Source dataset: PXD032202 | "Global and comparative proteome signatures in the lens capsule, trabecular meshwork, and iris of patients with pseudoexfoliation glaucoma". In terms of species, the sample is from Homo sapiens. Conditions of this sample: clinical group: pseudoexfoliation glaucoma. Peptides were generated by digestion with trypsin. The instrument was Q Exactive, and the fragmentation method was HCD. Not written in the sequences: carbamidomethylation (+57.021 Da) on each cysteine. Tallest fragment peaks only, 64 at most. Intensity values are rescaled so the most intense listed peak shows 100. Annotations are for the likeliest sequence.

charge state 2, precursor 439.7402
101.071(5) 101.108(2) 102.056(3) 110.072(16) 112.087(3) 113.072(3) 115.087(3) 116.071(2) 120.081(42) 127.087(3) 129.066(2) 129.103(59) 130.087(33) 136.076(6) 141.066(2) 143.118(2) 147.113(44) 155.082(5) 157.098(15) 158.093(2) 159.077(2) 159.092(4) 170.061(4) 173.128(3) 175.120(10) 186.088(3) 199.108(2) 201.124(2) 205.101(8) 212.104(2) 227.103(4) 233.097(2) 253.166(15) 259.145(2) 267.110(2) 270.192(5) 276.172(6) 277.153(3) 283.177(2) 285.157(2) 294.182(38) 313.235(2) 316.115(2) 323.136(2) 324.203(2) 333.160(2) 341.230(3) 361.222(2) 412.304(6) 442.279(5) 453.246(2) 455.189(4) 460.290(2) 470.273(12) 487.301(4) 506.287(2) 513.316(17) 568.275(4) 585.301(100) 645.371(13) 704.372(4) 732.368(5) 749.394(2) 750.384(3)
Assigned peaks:
mz,ion
147.113,y1+ +K
294.182,y2+ +F
270.192,b2+ +IR
341.230,b3+ +A
470.273,b4+ +E
585.301,b5+ +D
732.368,b6+ +F
129.103,y1-H2O+
130.087,y1-NH3+
276.172,y2-H2O+
277.153,y2-NH3+
253.166,b2-NH3+
324.203,b3-NH3+
453.246,b4-NH3+
568.275,b5-NH3+
313.235,a3+
442.279,a4+
704.372,a6+
316.115,int(AED)
101.108,Imm-K
102.056,Imm-E
112.087,Imm-R-NH3
120.081,Imm-F
Putative peptide: IRAEDFK - 0.98
PTMs: none
Elemental formula: C39H63N11O12
Calculated mass: 877.4658 Da
Matched intensity: 69%
Bond coverage: 5 of 6
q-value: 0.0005
Source protein: Opticin (OPTC, Q9UBM4)
Location: 168-174
Protein's organism: Homo sapiens
Order not shown by the fragments: I1-R2